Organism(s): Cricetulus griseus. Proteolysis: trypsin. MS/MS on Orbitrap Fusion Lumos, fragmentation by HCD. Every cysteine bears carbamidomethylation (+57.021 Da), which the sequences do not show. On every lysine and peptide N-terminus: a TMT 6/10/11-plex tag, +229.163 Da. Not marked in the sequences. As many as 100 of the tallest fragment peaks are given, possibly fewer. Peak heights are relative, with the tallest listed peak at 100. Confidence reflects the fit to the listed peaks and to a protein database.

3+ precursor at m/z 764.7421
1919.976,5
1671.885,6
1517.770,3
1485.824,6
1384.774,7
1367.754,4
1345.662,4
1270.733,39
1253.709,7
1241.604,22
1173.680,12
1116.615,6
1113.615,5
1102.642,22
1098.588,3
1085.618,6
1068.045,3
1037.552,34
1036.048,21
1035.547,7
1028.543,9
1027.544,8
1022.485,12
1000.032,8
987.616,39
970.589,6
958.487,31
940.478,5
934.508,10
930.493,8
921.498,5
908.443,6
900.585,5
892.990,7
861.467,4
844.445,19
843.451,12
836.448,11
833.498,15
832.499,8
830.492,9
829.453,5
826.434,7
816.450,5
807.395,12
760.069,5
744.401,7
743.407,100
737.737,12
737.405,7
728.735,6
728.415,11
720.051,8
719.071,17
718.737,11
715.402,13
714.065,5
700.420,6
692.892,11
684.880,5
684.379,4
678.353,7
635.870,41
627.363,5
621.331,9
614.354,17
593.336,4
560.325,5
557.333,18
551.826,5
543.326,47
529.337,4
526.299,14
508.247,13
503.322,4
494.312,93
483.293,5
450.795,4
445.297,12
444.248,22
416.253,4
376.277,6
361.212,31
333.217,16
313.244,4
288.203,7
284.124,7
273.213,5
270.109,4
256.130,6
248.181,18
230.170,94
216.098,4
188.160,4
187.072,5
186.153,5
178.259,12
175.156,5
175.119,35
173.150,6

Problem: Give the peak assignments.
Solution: y1 +R 175.119, y2 +I 288.203, y5 +PGT 543.326, y6 +K 900.585, y6(2+) 450.795, y7 +S 987.616, y7(2+) 494.312, y8 +D 1102.642, y8(2+) 551.826, y9 +A 1173.680, y10 +P 1270.733, y10(2+) 635.870, y11 +N 1384.774, y11(2+) 692.892, y12 +T 1485.824, y14 +GE 1671.885, y14(2+) 836.448, y15(2+) +L 892.990, b1 +M 361.212, b2 +M(ox) 508.247, b3 +L 621.331, b4 +G 678.353, b5 +E 807.395, b6 +T 908.443, b7 +N 1022.485, y5-17 526.299, y7-17 970.589, y8-17 1085.618, y10-17 1253.709, y10-17(2+) 627.363, y11-17 1367.754, y11-17(2+) 684.379, b2-64 444.248, b3-64 557.333, b4-64 614.354, b6-64 844.445, b7-64 958.487, b10-64 1241.604, a1 333.217, a3 593.336, prec-64(3+) 743.407, internal-GE 187.072, internal-TN 216.098, internal-PGT 256.130, internal-PAD 284.124, internal-SK 445.297, internal-DSK 560.325, internal-PADSK 728.415, tag ion 230.170, y11-17(2+) M+1 684.880

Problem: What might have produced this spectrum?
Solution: MM(ox)LGETNPADSKPGTIR (prob. 98%)